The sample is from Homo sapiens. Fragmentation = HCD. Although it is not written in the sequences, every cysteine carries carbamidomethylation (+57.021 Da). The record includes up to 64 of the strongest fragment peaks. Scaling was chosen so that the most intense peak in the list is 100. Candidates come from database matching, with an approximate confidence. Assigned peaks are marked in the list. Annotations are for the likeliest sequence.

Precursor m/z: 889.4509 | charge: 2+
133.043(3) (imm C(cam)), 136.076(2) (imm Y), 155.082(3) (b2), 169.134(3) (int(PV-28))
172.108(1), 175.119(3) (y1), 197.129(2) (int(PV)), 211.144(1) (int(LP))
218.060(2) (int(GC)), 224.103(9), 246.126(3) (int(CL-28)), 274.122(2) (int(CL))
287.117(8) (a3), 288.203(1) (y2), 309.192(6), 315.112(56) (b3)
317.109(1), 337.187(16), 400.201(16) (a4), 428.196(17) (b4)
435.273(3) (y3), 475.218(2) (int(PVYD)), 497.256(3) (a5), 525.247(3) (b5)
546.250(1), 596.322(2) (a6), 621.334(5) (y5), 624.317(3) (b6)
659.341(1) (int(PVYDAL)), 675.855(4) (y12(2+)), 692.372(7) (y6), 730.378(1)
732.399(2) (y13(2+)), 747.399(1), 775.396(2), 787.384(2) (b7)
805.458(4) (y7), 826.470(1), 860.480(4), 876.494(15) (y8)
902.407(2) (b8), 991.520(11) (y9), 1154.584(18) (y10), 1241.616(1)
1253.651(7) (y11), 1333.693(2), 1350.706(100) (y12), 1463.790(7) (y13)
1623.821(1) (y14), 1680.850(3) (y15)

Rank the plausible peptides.
PGCLPVYDALAGEFIR
Confidence: 0.99

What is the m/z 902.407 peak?
That peak, m/z 902.407, is b8: the first 8 residues (PGCLPVYD), charge 1+.

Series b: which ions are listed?
b2, b3, b4, b5, b6, b7 and b8.